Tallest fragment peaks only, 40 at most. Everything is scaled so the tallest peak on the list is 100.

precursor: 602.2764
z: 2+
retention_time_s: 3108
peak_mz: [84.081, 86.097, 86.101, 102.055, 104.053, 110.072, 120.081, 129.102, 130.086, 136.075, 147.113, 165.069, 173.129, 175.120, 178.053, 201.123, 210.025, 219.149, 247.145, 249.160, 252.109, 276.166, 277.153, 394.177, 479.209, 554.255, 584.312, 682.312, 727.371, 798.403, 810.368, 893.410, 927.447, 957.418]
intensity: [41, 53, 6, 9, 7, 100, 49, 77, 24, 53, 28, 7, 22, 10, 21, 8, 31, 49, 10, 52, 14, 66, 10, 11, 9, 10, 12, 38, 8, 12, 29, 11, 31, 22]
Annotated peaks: 175.120 -> y1 +R; 276.166 -> y2 +T; 554.255 -> y4 +YD; 682.312 -> y6 +GA; 810.368 -> y7 +Q; 957.418 -> y8 +M(ox); 479.209 -> y8++; 247.145 -> b2 +FV; 394.177 -> b3 +M(ox); 893.410 -> y8-CH4SO; 219.149 -> a2; 104.053 -> immonium M; 120.081 -> immonium F; 136.075 -> immonium Y
Top candidate: FVM(ox)QGAYDTR (confident)
Molecular formula: C52H78N14O17S; Matched intensity: 40%; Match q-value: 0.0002; Measured neutral mass: 1202.538 Da

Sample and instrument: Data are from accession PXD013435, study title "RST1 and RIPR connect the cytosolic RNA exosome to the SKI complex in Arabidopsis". The origin of the sample is Arabidopsis thaliana. Enzyme: trypsin. Source instrument: Q Exactive.